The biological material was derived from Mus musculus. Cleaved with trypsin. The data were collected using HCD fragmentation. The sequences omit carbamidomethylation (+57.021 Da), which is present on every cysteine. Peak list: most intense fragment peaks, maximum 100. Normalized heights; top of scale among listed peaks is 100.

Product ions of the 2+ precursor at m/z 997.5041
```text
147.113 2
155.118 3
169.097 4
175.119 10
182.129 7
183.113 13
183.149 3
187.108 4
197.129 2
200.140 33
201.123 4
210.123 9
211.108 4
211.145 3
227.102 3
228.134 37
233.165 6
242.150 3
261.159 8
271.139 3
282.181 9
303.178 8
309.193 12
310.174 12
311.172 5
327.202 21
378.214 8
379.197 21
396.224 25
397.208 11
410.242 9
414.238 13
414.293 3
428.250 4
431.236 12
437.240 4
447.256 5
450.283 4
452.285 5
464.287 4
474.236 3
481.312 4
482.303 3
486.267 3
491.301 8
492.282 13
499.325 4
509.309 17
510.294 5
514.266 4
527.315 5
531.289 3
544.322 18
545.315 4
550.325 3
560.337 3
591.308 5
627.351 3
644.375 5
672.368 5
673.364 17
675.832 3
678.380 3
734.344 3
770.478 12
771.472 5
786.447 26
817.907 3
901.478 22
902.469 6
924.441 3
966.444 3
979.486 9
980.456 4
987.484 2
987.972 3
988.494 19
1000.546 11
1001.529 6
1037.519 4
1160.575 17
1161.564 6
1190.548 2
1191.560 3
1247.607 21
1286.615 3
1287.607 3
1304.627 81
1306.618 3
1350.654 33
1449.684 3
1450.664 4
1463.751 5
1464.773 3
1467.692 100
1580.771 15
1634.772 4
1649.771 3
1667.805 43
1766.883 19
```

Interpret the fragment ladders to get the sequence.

Precursor m/z 997.5041, charge 2+, neutral mass 1992.994 Da.

y-ion ladder, read starting at the C-terminus, from H2O plus a proton (19.018):
y1 175.119: +156.101 = R
y2 303.178: +128.059 = Q
y3 431.236: +128.058 = Q
y4 544.322: +113.086 = L/I
y5 673.364: +129.042 = E
y6 786.447: +113.083 = L/I
y7 901.478: +115.031 = D
y8 1000.546: +99.068 = V
y9 1160.575: +160.029 = C(+57.02)
y10 1247.607: +87.032 = S
y11 1304.627: +57.020 = G
y12 1467.692: +163.065 = Y
y13 1580.771: +113.079 = L/I
y14 1667.805: +87.034 = S
y15 1766.883: +99.078 = V
What is left from the last y ion to MH+: 227.12 = possibly L/I + N, or Q + V (order not shown)

Reading from the N-terminal end, the b series starts at a proton (1.007):
b2 228.134: +227.127 = possibly A + R, or L/I + N, or Q + V (order not shown)
b3 327.202: +99.068 = V
b4 414.238: +87.036 = S
b5 527.315: +113.077 = L/I

So far the sequence reads <227.127>VSLYGSCVDLELQQR, with masses in place of the unread parts. Read L as L or I.

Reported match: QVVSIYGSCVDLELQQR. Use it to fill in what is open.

QV accounts for the 227.127 gap (calc. 227.127).
The whole peptide comes to 1992.994 Da, against 1992.994 measured.

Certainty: 99%
Ions assigned:
  175.119 y1
  303.178 y2
  431.236 y3
  544.322 y4
  673.364 y5
  786.447 y6
  901.478 y7
  1000.546 y8
  1160.575 y9
  1247.607 y10
  1304.627 y11
  1467.692 y12
  734.344 y12^2+
  1580.771 y13
  1667.805 y14
  1766.883 y15
  228.134 b2
  327.202 b3
  414.238 b4
  527.315 b5
  1286.615 y11-H2O
  1287.607 y11-NH3
  1449.684 y12-H2O
  210.123 b2-H2O
  211.108 b2-NH3
  309.193 b3-H2O
  310.174 b3-NH3
  396.224 b4-H2O
  397.208 b4-NH3
  509.309 b5-H2O
  510.294 b5-NH3
  672.368 b6-H2O
  1190.548 b11-H2O
  200.140 a2
  499.325 a5
  988.494 precursor-H2O^2+
  169.097 int(VS-H2O)
  183.113 int(SI-H2O)
  187.108 int(VS)
  201.123 int(SI)
  242.150 int(LQ)
  1191.560 b11-H2O 13C